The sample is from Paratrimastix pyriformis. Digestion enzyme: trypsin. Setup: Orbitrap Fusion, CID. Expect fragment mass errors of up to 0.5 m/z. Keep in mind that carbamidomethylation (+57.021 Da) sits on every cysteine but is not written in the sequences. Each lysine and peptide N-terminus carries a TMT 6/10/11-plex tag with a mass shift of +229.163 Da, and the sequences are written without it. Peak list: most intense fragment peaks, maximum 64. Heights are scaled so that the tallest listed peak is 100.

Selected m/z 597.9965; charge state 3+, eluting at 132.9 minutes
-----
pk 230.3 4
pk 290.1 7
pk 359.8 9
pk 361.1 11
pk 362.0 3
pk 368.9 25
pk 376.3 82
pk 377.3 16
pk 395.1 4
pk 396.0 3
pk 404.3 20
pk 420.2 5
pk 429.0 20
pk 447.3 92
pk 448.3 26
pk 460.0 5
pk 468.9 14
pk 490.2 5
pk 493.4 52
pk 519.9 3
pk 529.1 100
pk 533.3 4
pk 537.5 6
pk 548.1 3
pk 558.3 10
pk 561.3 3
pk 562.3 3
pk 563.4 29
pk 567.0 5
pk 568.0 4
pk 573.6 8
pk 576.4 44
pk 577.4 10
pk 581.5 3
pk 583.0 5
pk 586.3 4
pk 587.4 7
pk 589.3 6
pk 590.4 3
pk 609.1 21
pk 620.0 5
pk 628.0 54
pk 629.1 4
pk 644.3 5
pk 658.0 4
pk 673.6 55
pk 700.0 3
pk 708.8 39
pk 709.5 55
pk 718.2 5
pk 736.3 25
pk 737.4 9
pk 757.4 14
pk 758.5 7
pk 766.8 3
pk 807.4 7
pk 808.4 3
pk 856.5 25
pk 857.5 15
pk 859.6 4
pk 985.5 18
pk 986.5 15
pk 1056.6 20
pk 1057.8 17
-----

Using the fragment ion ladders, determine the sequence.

The neutral mass of the precursor (m/z 597.9965, 3+) is 1790.968 Da.

y-ion ladder, read starting at the C-terminus, from H2O plus a proton (19.018):
y1 376.3: +357.3 = K(+229.16)
y2 447.3: +71.0 = A
y3 576.4: +129.1 = E
y4 736.3: +159.9 = C(+57.02)
y5 807.4: +71.1 = A
Gap from the last y ion to MH+: 984.6 = residues left unassigned

The b ions, taken from the N-terminus, build up from a proton (1.007):
b(n) 644.3: +643.3 = a gap that fits G + K(+229.16), after taking off the terminal +229.16 (order open)
b(n) 757.4: +113.1 = L/I
b(n) 856.5: +99.1 = V
b(n) 985.5: +129.0 = E
b(n) 1056.6: +71.1 = A

Together the steps give {643.3}LVEACEAK, with each open stretch written as its mass. Leu and Ile weigh the same, so both are written L.

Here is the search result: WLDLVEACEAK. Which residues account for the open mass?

The gap of 643.3 is [+229.1629]-WLD, calculated 643.353.
Peptide mass: 1790.964 Da (calculated).

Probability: 99%
Annotation: 368.9 = y4++, 376.3 = y1, 377.3 = y1 isotope, 404.3 = y5++, 429.0 = b5++, 447.3 = y2, 448.3 = y2 isotope, 468.9 = y6++, 493.4 = b6++, 529.1 = b7++, 558.3 = y3-H2O, 576.4 = y3, 577.4 = y3 isotope, 609.1 = b8++, 644.3 = b3, 673.6 = b9++, 708.8 = b10++, 736.3 = y4, 737.4 = y4 isotope, 757.4 = b4, 758.5 = b4 isotope, 807.4 = y5, 808.4 = y5 isotope, 856.5 = b5, 857.5 = b5 isotope, 985.5 = b6, 1056.6 = b7